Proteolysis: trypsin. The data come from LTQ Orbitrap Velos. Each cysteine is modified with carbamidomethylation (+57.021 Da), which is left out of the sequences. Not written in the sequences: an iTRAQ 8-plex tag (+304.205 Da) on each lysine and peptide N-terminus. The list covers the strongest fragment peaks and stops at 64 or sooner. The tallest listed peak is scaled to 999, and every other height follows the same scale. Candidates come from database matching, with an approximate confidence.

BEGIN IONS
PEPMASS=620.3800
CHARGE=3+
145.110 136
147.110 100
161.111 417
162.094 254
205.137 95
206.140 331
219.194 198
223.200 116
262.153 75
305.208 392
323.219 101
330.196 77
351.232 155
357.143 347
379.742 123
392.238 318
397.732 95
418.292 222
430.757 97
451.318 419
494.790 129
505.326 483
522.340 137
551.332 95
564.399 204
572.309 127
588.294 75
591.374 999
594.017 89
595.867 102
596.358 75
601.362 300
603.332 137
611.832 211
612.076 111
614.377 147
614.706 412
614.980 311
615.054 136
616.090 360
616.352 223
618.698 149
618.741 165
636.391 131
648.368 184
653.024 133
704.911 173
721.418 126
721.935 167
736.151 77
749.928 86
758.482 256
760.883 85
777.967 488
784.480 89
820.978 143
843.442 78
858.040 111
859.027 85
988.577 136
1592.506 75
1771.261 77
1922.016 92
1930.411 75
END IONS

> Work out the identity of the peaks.
y1 +K (451.318); y2 +L (564.399); y3++ +H (351.232); y4 +G (758.482); y4++ (379.742); y10++ (721.418); b1 +L (418.292); b6 (988.577); b9++ +LGH (648.368); b10++ +L (704.911); precursor-H2O+++ (614.377); precursor-NH3+++ (614.706); whole tag (305.208)

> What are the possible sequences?
LTQVNQLGHLK (99%)

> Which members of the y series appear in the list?
y1, y2, y3, y4 and y10.

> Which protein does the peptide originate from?
Protein phosphatase 1 regulatory subunit 7 (PHATRDRAFT_14518, B7G5N3), residues 206 to 216.